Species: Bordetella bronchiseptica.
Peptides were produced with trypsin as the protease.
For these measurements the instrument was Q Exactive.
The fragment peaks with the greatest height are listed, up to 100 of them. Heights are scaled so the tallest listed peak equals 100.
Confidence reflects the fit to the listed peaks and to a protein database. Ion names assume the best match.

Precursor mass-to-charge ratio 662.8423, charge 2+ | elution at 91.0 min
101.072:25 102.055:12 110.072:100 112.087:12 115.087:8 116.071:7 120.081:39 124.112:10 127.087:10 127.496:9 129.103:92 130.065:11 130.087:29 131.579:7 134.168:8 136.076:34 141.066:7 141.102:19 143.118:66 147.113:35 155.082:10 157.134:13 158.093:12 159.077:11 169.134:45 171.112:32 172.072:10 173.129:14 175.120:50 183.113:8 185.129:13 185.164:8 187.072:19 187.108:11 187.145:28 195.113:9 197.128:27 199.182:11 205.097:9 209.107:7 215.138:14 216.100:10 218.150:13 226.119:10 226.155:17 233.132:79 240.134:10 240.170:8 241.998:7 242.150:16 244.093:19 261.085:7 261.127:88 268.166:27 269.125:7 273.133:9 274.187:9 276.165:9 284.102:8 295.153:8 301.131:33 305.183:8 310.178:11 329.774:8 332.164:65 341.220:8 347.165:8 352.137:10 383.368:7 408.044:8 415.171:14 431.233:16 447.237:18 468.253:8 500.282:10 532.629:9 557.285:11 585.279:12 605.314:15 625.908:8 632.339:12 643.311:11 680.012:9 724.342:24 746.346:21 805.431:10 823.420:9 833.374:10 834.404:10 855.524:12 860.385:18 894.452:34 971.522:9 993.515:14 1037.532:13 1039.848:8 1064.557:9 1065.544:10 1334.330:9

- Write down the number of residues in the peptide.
  Number of residues: 11.

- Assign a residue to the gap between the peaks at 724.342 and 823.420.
  Taking the difference yields 99.078, in agreement with valine (V), residue mass 99.068.

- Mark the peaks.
  110.072,H immonium
129.103,y1-H2O
130.087,y1-NH3
136.076,Y immonium
147.113,y1
197.128,b2-CH4SO
233.132,a2
242.150,AVA internal
261.127,b2
268.166,b3-CH4SO
310.178,y2
332.164,b3
341.220,AVAV internal
415.171,YNH internal
431.233,b4
447.237,y3
724.342,y5
823.420,y6
894.452,y7
993.515,y8
1064.557,y9

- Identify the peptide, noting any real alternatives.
  M[Oxidation]LAVAVYNHYK - very high

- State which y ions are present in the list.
  y1, y2, y3, y5, y6, y7, y8 and y9.

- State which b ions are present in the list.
  b2, b3 and b4.

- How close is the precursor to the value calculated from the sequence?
  Referenced to the computed m/z of 662.8395, the error is +4.2 ppm.

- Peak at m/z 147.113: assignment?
  m/z 147.113 represents y1, namely the last residue (K), charge 1+.